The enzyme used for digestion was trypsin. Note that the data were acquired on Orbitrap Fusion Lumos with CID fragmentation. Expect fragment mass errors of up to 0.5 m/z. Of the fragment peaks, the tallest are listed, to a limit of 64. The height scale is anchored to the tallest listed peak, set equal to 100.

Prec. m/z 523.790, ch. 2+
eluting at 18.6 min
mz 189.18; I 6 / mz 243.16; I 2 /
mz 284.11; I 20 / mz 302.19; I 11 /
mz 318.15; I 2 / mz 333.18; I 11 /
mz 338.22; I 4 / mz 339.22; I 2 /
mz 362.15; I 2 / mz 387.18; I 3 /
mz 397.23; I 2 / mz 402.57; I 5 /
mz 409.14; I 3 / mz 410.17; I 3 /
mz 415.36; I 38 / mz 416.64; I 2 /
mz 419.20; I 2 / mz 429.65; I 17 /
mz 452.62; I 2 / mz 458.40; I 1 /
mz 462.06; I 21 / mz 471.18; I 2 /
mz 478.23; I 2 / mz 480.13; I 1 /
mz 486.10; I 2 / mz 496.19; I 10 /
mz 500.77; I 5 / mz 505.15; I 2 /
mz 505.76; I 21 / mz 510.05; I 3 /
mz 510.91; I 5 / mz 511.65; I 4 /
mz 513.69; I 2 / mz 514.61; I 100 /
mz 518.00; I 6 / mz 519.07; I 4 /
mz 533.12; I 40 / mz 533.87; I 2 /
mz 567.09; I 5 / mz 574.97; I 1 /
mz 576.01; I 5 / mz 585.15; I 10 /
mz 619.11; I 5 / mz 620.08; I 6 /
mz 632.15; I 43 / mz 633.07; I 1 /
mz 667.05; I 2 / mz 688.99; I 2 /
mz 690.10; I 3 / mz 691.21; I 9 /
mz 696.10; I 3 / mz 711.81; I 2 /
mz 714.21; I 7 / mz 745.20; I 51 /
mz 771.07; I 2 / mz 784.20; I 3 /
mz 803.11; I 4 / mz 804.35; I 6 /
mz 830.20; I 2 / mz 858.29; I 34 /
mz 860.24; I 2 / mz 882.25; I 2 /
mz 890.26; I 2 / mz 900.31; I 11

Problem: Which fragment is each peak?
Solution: 333.18 is y_3 +GEK; 462.06 is y_4 +E; 533.12 is y_5 +A; 632.15 is y_6 +V; 745.20 is y_7 +L; 858.29 is y_8 +I; 429.65 is y_8++; 302.19 is b_3 +STI; 415.36 is b_4 +L; 585.15 is b_6 +VA; 714.21 is b_7 +E; 900.31 is b_9 +GE; 284.11 is b_3-H2O; 397.23 is b_4-H2O; 496.19 is b_5-H2O; 567.09 is b_6-H2O; 696.10 is b_7-H2O; 882.25 is b_9-H2O; 387.18 is a_4; 514.61 is prec-H2O++; 633.07 is y_6 13C

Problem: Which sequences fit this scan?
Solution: STILVAEGEK
Assignment confidence: 0.99
Lower-ranked matches: none in contention

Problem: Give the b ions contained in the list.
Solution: b3, b4, b6, b7 and b9.

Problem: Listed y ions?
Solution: y3, y4, y5, y6, y7 and y8.